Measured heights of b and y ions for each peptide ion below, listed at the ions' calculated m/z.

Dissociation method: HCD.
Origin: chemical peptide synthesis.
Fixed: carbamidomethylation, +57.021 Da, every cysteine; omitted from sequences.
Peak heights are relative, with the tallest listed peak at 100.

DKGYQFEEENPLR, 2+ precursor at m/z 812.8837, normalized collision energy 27
-----
175.12, 31% [y1]
244.13, 56% [b2]
288.20, 3% [y2]
301.15, 27% [b3]
385.26, 46% [y3]
464.21, 37% [b4]
499.30, 43% [y4]
581.28, 2% [y9^2]
592.27, 21% [b5]
620.76, 2% [b10^2]
628.34, 28% [y5]
669.29, 1% [b11^2]
691.32, 2% [y11^2]
739.34, 18% [b6]
755.37, 74% [y12^2]
757.38, 49% [y6]
868.38, 16% [b7]
886.43, 63% [y7]
997.43, 9% [b8]
1033.49, 100% [y8]
1126.47, 9% [b9]
1161.55, 65% [y9]
1240.51, 9% [b10]
1324.62, 12% [y10]
1381.64, 21% [y11]
-----

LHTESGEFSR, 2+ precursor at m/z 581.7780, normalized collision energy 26
-----
175.12, 1% [y1]
251.15, 61% [b2]
262.15, 1% [y2]
352.20, 8% [b3]
409.22, 2% [y3]
481.24, 2% [b4]
525.24, 41% [y9^2]
538.26, 1% [y4]
568.27, 1% [b5]
595.28, 4% [y5]
682.32, 11% [y6]
754.34, 1% [b7]
811.36, 17% [y7]
901.41, 1% [b8]
912.41, 100% [y8]
988.44, 1% [b9]
1049.46, 1% [y9]
-----

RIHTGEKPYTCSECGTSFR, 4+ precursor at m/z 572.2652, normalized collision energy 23
-----
175.12, 3% [y1]
204.13, 3% [b3^2]
254.65, 2% [b4^2]
255.64, 5% [y4^2]
322.19, 4% [y2]
364.16, 30% [y6^2]
407.25, 8% [b3]
409.22, 18% [y3]
411.73, 4% [b7^2]
428.68, 3% [y7^2]
448.56, 13% [b11^3]
477.57, 23% [b12^3]
510.27, 14% [y4]
520.58, 67% [b13^3]
541.79, 5% [b9^2]
567.29, 100% [y5]
573.92, 36% [b14^3]
592.31, 10% [b10^2]
592.93, 6% [b15^3]
626.61, 6% [b16^3]
672.33, 26% [b11^2]
694.36, 3% [b6]
715.85, 29% [b12^2]
727.32, 95% [y6]
780.37, 70% [b13^2]
856.36, 17% [y7]
860.38, 8% [b14^2]
888.89, 6% [b15^2]
889.88, 5% [y15^2]
943.39, 11% [y8]
-----

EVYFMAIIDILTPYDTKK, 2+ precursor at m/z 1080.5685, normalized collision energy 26
-----
147.11, 13% [y1]
229.12, 14% [b2]
392.18, 25% [b3]
539.25, 19% [b4]
741.33, 61% [b6]
751.40, 94% [y6]
852.45, 72% [y7]
854.41, 49% [b7]
965.53, 43% [y8]
966.51, 18% [y16^2]
1078.61, 23% [y9]
1082.52, 16% [b9]
1193.64, 76% [y10]
1306.73, 100% [y11]
1419.81, 21% [y12]
1490.85, 56% [y13]
-----

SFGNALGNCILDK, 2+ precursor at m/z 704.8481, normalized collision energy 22
-----
147.11, 6% [y1]
235.11, 18% [b2]
262.14, 21% [y2]
292.13, 6% [b3]
375.22, 17% [y3]
406.17, 11% [b4]
466.75, 1% [y8^2]
477.21, 25% [b5]
488.31, 4% [y4]
502.27, 2% [y9^2]
559.29, 4% [y10^2]
587.80, 24% [y11^2]
590.29, 21% [b6]
647.31, 2% [b7]
648.34, 7% [y5]
661.33, 6% [y12^2]
761.36, 2% [b8]
762.38, 11% [y6]
819.40, 100% [y7]
921.39, 1% [b9]
932.49, 58% [y8]
1003.52, 21% [y9]
1034.47, 4% [b10]
1117.57, 5% [y10]
1147.56, 5% [b11]
1174.59, 25% [y11]
1262.58, 4% [b12]
-----

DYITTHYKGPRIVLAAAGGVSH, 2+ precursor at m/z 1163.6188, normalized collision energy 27
-----
156.08, 33% [y1]
243.11, 37% [y2]
399.20, 11% [y4]
456.22, 25% [y5]
527.26, 17% [y6]
598.29, 11% [y7]
782.42, 9% [y9]
798.45, 11% [y16^2]
866.98, 20% [y17^2]
894.40, 23% [b7]
917.51, 16% [y18^2]
968.03, 32% [y19^2]
993.03, 24% [b19^2]
1022.49, 23% [b8]
1042.57, 100% [b20^2]
1079.52, 11% [b9]
1086.08, 75% [b21^2]
1106.11, 77% [y21^2]
1304.74, 20% [y14]
-----

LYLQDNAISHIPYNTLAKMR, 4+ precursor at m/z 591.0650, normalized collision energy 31
-----
175.12, 11% [y1]
253.15, 2% [y4^2]
277.15, 72% [b2]
306.16, 4% [y2]
309.69, 5% [y5^2]
360.22, 6% [y6^2]
390.24, 5% [b3]
417.24, 7% [y7^2]
434.25, 12% [y3]
477.59, 2% [y12^3]
498.77, 3% [y8^2]
505.29, 37% [y4]
515.29, 5% [y13^3]
538.96, 4% [y14^3]
547.29, 67% [y9^2]
576.98, 5% [y15^3]
603.84, 12% [y10^2]
615.32, 20% [y16^3]
618.38, 19% [y5]
658.01, 17% [y17^3]
672.37, 8% [y11^2]
695.70, 30% [y18^3]
715.88, 26% [y12^2]
719.42, 15% [y6]
750.06, 4% [y19^3]
772.42, 15% [y13^2]
807.94, 9% [y14^2]
818.40, 2% [b7]
833.47, 20% [y7]
864.96, 12% [y15^2]
922.48, 48% [y16^2]
931.49, 2% [b8]
986.51, 18% [y17^2]
996.53, 9% [y8]
1093.58, 100% [y9]
1155.58, 3% [b10]
1206.67, 8% [y10]
1343.73, 2% [y11]
1430.76, 4% [y12]
-----

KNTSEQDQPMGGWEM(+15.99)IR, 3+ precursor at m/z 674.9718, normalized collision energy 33
-----
175.12, 100% [y1]
243.15, 11% [b2]
288.20, 33% [y2]
344.19, 11% [b3]
344.67, 3% [b6^2]
402.18, 8% [b7^2]
431.22, 9% [b4]
435.24, 7% [y3]
498.23, 4% [y8^2]
546.75, 41% [y9^2]
560.27, 24% [b5]
564.28, 16% [y4]
688.33, 19% [b6]
803.35, 24% [b7]
807.38, 9% [y6]
864.40, 36% [y7]
931.41, 43% [b8]
995.44, 15% [y8]
1092.50, 17% [y9]
-----

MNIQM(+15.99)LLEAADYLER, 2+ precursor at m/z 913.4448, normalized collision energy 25
-----
175.12, 8% [y1]
246.09, 47% [b2]
304.16, 10% [y2]
359.17, 24% [b3]
417.25, 13% [y3]
487.23, 16% [b4]
580.31, 21% [y4]
634.27, 23% [b5]
670.33, 4% [y11^2]
695.34, 32% [y5]
734.36, 34% [y12^2]
747.35, 26% [b6]
766.37, 52% [y6]
790.90, 24% [y13^2]
837.41, 75% [y7]
847.92, 4% [y14^2]
860.44, 19% [b7]
966.45, 100% [y8]
989.48, 14% [b8]
1060.52, 12% [b9]
1079.54, 79% [y9]
1131.55, 8% [b10]
1192.62, 54% [y10]
1246.58, 4% [b11]
1339.66, 53% [y11]
1409.64, 3% [b12]
1467.71, 31% [y12]
1522.73, 1% [b13]
1580.80, 6% [y13]
1651.77, 3% [b14]
-----

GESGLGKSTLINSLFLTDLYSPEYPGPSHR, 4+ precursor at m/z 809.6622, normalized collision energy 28
-----
175.12, 11% [y1]
187.07, 15% [b2]
274.10, 4% [b3]
315.17, 11% [b7^2]
325.67, 13% [y6^2]
331.12, 3% [b4]
407.20, 6% [y7^2]
444.21, 8% [b5]
465.75, 4% [b10^2]
496.26, 8% [y4]
520.25, 29% [y9^2]
553.28, 9% [y5]
563.77, 12% [y10^2]
579.31, 3% [b12^2]
622.83, 15% [b13^2]
629.33, 8% [b7]
645.30, 4% [y11^2]
650.34, 100% [y6]
679.37, 6% [b14^2]
701.84, 9% [y12^2]
716.36, 4% [b8]
752.90, 4% [b15^2]
759.35, 11% [y13^2]
813.40, 28% [y7]
817.41, 8% [b9]
866.42, 12% [y15^2]
912.47, 9% [y24^3]
917.48, 5% [b18^2]
930.49, 36% [b10]
931.48, 19% [y25^3]
939.95, 24% [y16^2]
942.44, 5% [y8]
996.50, 7% [y17^2]
1039.50, 63% [y9]
1043.57, 15% [b11]
1097.03, 6% [y19^2]
1126.53, 47% [y10]
1244.65, 6% [b13]
1289.59, 21% [y11]
1357.73, 5% [b14]
1402.68, 5% [y12]
1517.70, 4% [y13]
1618.75, 5% [y14]
-----

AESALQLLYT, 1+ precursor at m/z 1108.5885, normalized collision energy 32
-----
201.09, 26% [b2]
283.13, 17% [y2]
288.12, 39% [b3]
359.16, 52% [b4]
472.24, 79% [b5]
600.30, 67% [b6]
713.38, 100% [b7]
826.47, 23% [b8]
989.53, 6% [b9]
-----

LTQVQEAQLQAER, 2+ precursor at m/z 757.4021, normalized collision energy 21
-----
175.12, 24% [y1]
215.14, 12% [b2]
304.16, 26% [y2]
343.20, 75% [b3]
375.20, 73% [y3]
442.27, 79% [b4]
503.26, 67% [y4]
536.77, 6% [y9^2]
570.32, 36% [b5]
586.31, 6% [y10^2]
616.34, 57% [y5]
650.34, 95% [y11^2]
699.37, 34% [b6]
700.86, 27% [y12^2]
744.40, 59% [y6]
770.40, 24% [b7]
815.44, 69% [y7]
898.46, 20% [b8]
944.48, 69% [y8]
1011.55, 21% [b9]
1072.54, 100% [y9]
1139.61, 17% [b10]
1171.61, 45% [y10]
1210.64, 7% [b11]
1299.67, 7% [y11]
1339.69, 7% [b12]
1400.71, 1% [y12]
-----

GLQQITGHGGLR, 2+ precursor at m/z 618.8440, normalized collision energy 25
-----
171.11, 13% [b2]
175.12, 7% [y1]
288.20, 1% [y2]
299.17, 25% [b3]
345.22, 5% [y3]
349.19, 1% [y7^2]
402.25, 20% [y4]
405.73, 1% [y8^2]
427.23, 24% [b4]
469.76, 12% [y9^2]
533.79, 50% [y10^2]
539.30, 14% [y5]
540.31, 21% [b5]
590.33, 6% [y11^2]
596.33, 42% [y6]
641.36, 8% [b6]
697.37, 100% [y7]
698.38, 26% [b7]
810.46, 39% [y8]
835.44, 8% [b8]
892.46, 3% [b9]
938.52, 37% [y9]
949.48, 1% [b10]
1062.57, 3% [b11]
1066.58, 4% [y10]
-----

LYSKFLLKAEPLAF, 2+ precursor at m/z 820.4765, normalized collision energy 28
-----
166.09, 19% [y1]
237.12, 29% [y2]
277.15, 41% [b2]
350.21, 5% [y3]
364.19, 21% [b3]
447.26, 100% [y4]
492.28, 16% [b4]
532.83, 1% [b9^2]
576.30, 8% [y5]
597.35, 14% [b10^2]
638.89, 13% [y11^2]
639.35, 33% [b5]
645.88, 22% [b11^2]
647.34, 5% [y6]
682.40, 32% [y12^2]
702.42, 64% [b12^2]
737.94, 84% [b13^2]
752.43, 40% [b6]
763.93, 12% [y13^2]
775.43, 39% [y7]
865.52, 44% [b7]
888.52, 31% [y8]
993.61, 11% [b8]
1001.60, 30% [y9]
1064.65, 18% [b9]
1148.67, 45% [y10]
1193.69, 62% [b10]
1276.77, 6% [y11]
1290.75, 3% [b11]
1363.80, 14% [y12]
1403.83, 8% [b12]
1474.87, 2% [b13]
-----